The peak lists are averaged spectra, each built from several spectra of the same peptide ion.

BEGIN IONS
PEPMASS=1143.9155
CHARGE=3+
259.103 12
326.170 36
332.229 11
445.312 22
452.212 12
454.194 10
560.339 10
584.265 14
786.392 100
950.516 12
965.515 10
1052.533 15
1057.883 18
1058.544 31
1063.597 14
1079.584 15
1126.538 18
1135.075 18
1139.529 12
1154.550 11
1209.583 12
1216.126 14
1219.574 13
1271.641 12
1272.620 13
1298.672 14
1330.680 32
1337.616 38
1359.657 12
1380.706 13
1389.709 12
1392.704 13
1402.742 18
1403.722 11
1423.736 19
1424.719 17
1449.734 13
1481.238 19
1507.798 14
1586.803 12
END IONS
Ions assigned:
y3 +GKK: 332.23
y4 +I: 445.31
y5 +D: 560.34
y8 +NYI: 950.52
y9 +L: 1063.60
y22^2+: 1216.13
y24^2+ +TQ: 1330.68
y26^2+ +SV: 1423.74
y27^2+ +D: 1481.24
y29^3+ +PL: 1057.88
b3 +SGN: 259.10
b6 +PLD: 584.27
y23-NH3^2+: 1271.64
y24-CH4SO^2+: 1298.67
b5-NH3: 452.21
b12-CH4SO: 1139.53
internal-PLD: 326.17
Candidates, best first: {"SGNPLDSVTQM(+15.99)GAQVSHGQLETILNYIDIGKK": "probable, 90%"}
PTMs: oxidation on M11; Formula: C147H241N41O51S; Bond coverage: 10 of 31; Protein's organism: Escherichia coli; Stretches of unproven order: S1-N3, P4-L5, S7-V8, T9-Q10, M11-I23, N25-I27, G30-K32

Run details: The biological source of the sample is Escherichia coli. The peptide ions were fragmented by HCD.